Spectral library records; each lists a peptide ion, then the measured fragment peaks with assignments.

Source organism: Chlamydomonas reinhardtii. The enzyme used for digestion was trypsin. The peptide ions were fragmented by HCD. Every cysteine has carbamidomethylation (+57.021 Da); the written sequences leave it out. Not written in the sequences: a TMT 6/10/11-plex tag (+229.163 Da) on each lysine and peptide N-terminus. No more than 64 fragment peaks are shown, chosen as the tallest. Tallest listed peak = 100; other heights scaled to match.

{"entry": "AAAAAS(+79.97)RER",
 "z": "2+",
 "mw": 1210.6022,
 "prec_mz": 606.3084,
 "mz": [112.086,115.086,157.108,158.091,175.119,226.117,230.170,269.123,273.212,286.150,301.207,304.161,344.249,372.244,405.741,414.747,415.285,443.281,456.265,460.261,470.264,478.777,479.268,494.247,495.229,512.257,514.318,527.303,529.282,534.809,536.308,539.801,540.292,548.314,548.806,557.319,566.326,585.354,602.381,654.378,657.329,671.404,742.394,753.401,771.413,796.405,800.405,802.412,810.476,813.431,867.444,884.468,896.471,911.525,913.484,914.482,917.491,938.484,939.513,940.482,941.490,955.503,956.505,957.513],
 "intensity": [3,4,4,2,31,2,22,3,10,4,13,5,4,12,6,10,2,13,7,2,7,7,47,4,20,10,17,37,3,3,61,5,4,14,64,100,5,14,11,5,2,2,3,2,3,4,4,3,4,5,2,3,3,9,2,5,5,3,7,5,5,3,6,7],
 "label": ["imm R-NH3","","y1-H2O","y1-NH3","y1","","cleaved tag","","a1","y2-H2O","b1","y2","a2","b2","b7-H3PO4^2","","a3","b3","","y3","b8-H3PO4^2","","","","","","b4","","y4-H3PO4","","","","","","","precursor-H3PO4^2","","b5","","b6-H3PO4","","","y7-H3PO4","","","","","","b7-H3PO4","y8-H3PO4","","","","","","","","","b8-H3PO4","","","","",""]}
Assignment confidence: 99%

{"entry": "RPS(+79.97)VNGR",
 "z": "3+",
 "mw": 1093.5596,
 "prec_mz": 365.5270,
 "mz": [110.071,112.087,112.723,115.086,116.070,116.628,124.075,158.092,175.118,179.641,193.638,221.154,230.169,232.140,242.165,243.516,276.211,276.675,277.214,282.688,291.201,301.160,303.698,313.424,326.863,329.155,332.846,332.867,338.537,338.870,344.248,346.183,356.166,357.150,369.243,383.230,411.741,420.747,432.600,445.250,449.745,461.610,483.324,514.270,524.259,535.318,542.265,565.623,611.323,629.333,688.243,756.327,864.212,951.433,951.679],
 "intensity": [4,10,3,5,4,3,5,13,26,5,15,3,21,13,7,3,3,26,13,3,4,4,19,3,6,4,4,100,3,84,12,26,3,6,28,6,4,19,2,6,4,3,4,6,3,10,3,3,13,5,3,3,3,4,3],
 "label": ["","imm R-NH3","","","","","","y1-NH3","y1","","b1^2","","cleaved tag","y2","b2^2","","","b3-H3PO4^2","","","","","","","","y3-NH3","","precursor-H3PO4^3","","","","y3","","","","b5-H3PO4^2","b6-H3PO4^2","","","y4","","","b2","y5-H3PO4","","","","","y6-H3PO4","","","","","",""]}
Assignment confidence: 99%

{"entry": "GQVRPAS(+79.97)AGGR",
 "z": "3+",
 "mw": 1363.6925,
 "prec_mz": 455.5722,
 "mz": [112.087,113.071,115.086,116.070,140.081,153.102,154.026,158.092,159.076,169.096,173.149,175.118,180.076,181.097,224.102,230.170,232.141,235.151,237.167,239.150,278.113,278.149,285.679,285.693,304.217,305.198,318.208,322.079,327.212,335.713,360.197,376.274,415.249,417.251,419.755,422.595,422.908,428.913,429.219,442.141,446.749,473.327,475.789,486.322,497.294,500.258,504.299,505.804,513.334,514.317,518.299,532.809,546.807,554.801,555.300,555.812,556.802,563.804,564.307,567.298,570.380,597.309,615.319,653.390],
 "intensity": [11,7,8,4,2,32,6,5,2,2,1,11,1,20,11,24,1,2,14,1,2,4,2,28,2,2,1,4,16,7,2,35,14,1,1,2,18,14,4,5,1,100,1,2,2,4,2,1,1,5,2,5,2,6,7,7,2,2,6,2,11,14,5,3],
 "label": ["imm R-NH3","","","","","","","y1-NH3","","","","y1","","","","cleaved tag","y2","","","","","","","","","","","","","b4^2","y4","","b2","","b6^2","","precursor-H3PO4^3","","y5-H3PO4","","","","","a3","b3-NH3","y6-H3PO4","","","","b3","b9-H3PO4^2","","b10-H3PO4^2","","","","","","","","","y7-H3PO4","","b4-NH3"]}
Assignment confidence: 99%